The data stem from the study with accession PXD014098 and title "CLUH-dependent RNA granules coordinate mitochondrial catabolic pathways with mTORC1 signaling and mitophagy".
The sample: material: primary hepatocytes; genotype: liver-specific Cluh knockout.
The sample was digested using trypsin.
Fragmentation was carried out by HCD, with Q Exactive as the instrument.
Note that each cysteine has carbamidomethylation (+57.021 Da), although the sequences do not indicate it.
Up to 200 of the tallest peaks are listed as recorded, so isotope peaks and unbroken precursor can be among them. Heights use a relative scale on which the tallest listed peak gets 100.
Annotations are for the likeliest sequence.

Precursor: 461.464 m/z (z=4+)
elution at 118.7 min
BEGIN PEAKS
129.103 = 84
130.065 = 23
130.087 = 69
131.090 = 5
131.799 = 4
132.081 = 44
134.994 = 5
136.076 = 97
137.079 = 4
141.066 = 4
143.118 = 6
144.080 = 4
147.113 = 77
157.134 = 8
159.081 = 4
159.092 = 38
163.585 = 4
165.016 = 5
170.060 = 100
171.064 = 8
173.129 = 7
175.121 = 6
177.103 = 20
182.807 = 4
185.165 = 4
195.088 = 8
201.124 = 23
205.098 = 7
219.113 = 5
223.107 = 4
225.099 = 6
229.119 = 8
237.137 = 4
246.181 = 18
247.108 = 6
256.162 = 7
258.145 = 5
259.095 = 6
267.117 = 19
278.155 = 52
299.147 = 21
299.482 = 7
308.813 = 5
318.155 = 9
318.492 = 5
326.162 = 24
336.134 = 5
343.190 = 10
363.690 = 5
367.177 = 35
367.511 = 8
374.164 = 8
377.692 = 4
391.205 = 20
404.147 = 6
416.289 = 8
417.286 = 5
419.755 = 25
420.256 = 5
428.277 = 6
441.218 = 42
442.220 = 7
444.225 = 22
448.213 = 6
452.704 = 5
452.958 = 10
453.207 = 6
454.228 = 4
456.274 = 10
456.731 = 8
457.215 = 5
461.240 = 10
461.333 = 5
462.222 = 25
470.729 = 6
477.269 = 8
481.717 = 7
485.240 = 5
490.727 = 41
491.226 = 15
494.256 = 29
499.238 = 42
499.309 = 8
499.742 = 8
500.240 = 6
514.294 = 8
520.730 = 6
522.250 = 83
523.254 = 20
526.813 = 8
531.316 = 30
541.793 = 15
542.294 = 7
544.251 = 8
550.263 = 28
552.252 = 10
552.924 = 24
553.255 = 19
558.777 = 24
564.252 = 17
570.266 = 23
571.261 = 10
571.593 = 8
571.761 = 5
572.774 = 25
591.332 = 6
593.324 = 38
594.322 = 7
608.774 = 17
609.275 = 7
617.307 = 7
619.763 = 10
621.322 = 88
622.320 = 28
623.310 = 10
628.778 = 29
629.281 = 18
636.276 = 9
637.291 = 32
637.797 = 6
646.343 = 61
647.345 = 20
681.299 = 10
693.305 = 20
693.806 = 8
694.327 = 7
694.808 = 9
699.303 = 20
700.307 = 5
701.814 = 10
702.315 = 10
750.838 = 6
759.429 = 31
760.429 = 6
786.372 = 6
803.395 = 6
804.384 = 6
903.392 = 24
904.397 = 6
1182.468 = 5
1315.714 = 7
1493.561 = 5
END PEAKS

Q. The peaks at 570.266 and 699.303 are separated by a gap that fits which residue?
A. The peaks are 129.037 apart, matching glutamate (E) with residue mass 129.043.

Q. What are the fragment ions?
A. y1 147.113 | y2 278.155 | y3 441.218 | y4 570.266 | y5 699.303 | y7 903.392 | y8^2 520.730 | y9^2 564.252 | y10^2 628.778 | y12^2 750.838 | y13^3 552.924 | b2 343.190 | b3 456.274 | b6 803.395 | b7^2 470.729 | b8^2 499.238 | b9^2 572.774 | b10^2 637.291 | b11^2 701.814 | y1-H2O 129.103 | y1-NH3 130.087 | y4-H2O 552.252 | y5-H2O 681.299 | y10-H2O^2 619.763 | b2-NH3 326.162 | b2-NH3^2 163.585 | b6-NH3 786.372 | b8-NH3^2 490.727 | b11-NH3^2 693.305 | a3 428.277 | p-NH3^4 457.215 | immonium Y 136.076 | immonium W 159.092 | y1-NH3 iso1 131.090 | immonium Y iso1 137.079 | y3 iso1 442.220 | b8-NH3^2 iso1 491.226 | b8^2 iso1 499.742 | b8^2 iso2 500.240 | y13^3 iso1 553.255 | y10^2 iso1 629.281 | b10^2 iso1 637.797 | b11-NH3^2 iso1 693.806 | y5 iso1 700.307 | b11^2 iso1 702.315 | y7 iso1 904.397

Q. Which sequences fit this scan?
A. WRLMESHGFEEYMK
Confidence in the match: 99%
Alternative assignments: none in contention

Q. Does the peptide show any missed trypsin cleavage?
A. Yes; the enzyme missed 1, after R2.

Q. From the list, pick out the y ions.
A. y1, y2, y3, y4, y5, y7, y8, y9, y10, y12 and y13.